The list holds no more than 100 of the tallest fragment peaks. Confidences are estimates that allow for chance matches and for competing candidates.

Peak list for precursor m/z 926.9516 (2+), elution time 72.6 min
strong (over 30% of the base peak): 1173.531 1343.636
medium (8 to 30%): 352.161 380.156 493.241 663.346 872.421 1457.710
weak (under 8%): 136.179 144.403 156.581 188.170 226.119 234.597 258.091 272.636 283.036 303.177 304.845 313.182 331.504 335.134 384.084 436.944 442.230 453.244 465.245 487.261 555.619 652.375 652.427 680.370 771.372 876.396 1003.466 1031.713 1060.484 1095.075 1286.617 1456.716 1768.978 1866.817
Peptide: GPAGNIGLP[+15.9949]GMTGPQGEAGR [fair]; else GPAGNIGLPGM[+15.9949]TGPQGEAGR [speculative]
Localization is not certain.
Protein's organism: Sparus aurata
Measured neutral mass: 1851.889 Da
Matched peaks (top candidate):
1173.531 y12
1343.636 y14
493.241 b6-NH3
663.346 b8-NH3
380.156 b5-NH3
872.421 y9
1457.710 y15 iso1
771.372 y8
1456.716 y15
226.119 b3
303.177 y3
453.244 int(PAGNI)
1060.484 y11
1286.617 y13
680.370 b8
1003.466 y10
652.375 a8

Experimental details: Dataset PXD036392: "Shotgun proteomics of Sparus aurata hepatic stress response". The sample analysed here came from Sparus aurata. Sample details: material: liver; trial: hypoxia; time: 48 h. Proteins were cut into peptides with trypsin. Acquired on Q Exactive.